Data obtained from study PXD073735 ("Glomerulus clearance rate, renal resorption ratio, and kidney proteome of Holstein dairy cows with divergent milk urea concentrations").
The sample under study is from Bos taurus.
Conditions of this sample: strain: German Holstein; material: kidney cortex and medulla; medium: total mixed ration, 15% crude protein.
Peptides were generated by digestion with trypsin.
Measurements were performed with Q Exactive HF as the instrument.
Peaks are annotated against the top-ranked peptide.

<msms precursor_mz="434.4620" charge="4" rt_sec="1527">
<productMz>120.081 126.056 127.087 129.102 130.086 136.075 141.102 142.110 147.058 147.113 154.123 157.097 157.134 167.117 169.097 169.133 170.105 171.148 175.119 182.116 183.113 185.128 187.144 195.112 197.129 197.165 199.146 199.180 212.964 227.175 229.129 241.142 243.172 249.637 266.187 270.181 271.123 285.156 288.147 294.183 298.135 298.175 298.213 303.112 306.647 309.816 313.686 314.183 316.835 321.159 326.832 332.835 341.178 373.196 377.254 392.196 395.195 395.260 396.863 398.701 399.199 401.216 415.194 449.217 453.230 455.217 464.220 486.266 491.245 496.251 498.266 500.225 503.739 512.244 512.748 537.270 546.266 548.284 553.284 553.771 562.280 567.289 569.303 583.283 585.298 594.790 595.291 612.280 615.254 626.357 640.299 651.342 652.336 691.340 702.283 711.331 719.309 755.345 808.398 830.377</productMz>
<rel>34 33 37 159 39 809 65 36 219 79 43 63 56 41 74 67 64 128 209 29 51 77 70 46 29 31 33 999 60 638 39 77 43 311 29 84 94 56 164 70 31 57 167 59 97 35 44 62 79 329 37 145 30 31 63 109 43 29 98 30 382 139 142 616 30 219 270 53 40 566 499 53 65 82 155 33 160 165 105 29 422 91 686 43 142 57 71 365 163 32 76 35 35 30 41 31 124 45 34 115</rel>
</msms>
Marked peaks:
y1 +K	147.113
y2 +C[Propionamide]	321.159
y3 +A	392.196
y4 +G	449.217
y5 +Y	612.280
y5²⁺	306.647
y7 +PV	808.398
y8²⁺ +P	453.230
b2 +MR	288.147
b4 +PD	500.225
b5 +D	615.254
b6 +S	702.283
b7 +K	830.377
b8²⁺ +P	464.220
b8³⁺	309.816
b9²⁺ +P	512.748
b10²⁺ +V	562.280
y1-H2O	129.102
y1-NH3	130.086
b2-NH3	271.123
b8-H2O²⁺	455.217
b9-H2O²⁺	503.739
b10-NH3²⁺	553.771
PPV internal	294.183
GAC[Propionamide] internal	303.112
PPVYGA internal	585.298
immonium Y	136.075
Possible sequences:
#1 MRPDDSKPPVYGAC[Propionamide]K, probability 0.99
Modifications: propionamide on C14
Mass error: -2.3 ppm
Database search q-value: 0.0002
Observed mass: 1733.819 Da